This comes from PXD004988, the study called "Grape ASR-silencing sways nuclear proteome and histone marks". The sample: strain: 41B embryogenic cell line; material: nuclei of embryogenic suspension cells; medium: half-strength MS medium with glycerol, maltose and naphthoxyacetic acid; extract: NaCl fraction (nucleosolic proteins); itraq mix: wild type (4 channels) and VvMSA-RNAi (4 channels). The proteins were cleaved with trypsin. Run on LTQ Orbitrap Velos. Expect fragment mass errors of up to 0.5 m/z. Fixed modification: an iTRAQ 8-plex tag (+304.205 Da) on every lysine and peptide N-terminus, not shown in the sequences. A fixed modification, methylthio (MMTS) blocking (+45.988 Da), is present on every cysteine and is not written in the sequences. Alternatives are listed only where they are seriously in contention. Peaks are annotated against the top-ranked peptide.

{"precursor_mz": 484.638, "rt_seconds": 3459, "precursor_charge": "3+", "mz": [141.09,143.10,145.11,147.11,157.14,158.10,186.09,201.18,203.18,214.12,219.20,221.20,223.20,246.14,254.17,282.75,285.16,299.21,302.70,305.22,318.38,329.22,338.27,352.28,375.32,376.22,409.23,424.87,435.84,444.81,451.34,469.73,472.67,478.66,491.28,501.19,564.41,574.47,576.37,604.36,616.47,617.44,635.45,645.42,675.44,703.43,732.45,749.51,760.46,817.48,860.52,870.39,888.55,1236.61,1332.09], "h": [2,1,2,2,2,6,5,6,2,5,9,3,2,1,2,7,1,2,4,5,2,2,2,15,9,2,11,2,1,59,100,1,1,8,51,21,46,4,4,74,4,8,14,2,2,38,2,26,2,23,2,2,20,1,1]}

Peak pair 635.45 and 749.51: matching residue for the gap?
The two peaks differ by 114.06; this matches asparagine (N), residue mass 114.04.

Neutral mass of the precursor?
Neutral mass: 1450.892 Da; formula: (m/z − 1.00728) × 3.

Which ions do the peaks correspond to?
ion	m/z
y2^2	282.75
b3^2	302.70
b4^2	352.28
y4^2	375.32
b5^2	409.23
b6^2	444.81
y1	451.34
precursor-H2O^3	478.66
b2	491.28
b7^2	501.19
y2	564.41
a3	576.37
b3	604.36
y3-H2O	617.44
y3	635.45
b4	703.43
y4-NH3	732.45
y4	749.51
b5	817.48
b6	888.55

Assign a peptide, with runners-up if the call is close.
ADLVNALK (99%)

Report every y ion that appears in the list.
y1, y2, y3 and y4.

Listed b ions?
b2, b3, b4, b5, b6 and b7.

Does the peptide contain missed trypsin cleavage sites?
No site was missed.

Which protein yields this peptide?
Nucleosome assembly protein 12 (NAP1:2_2, A0A438E841), residues 30 to 37 (not unique: other genes encoding it, 3).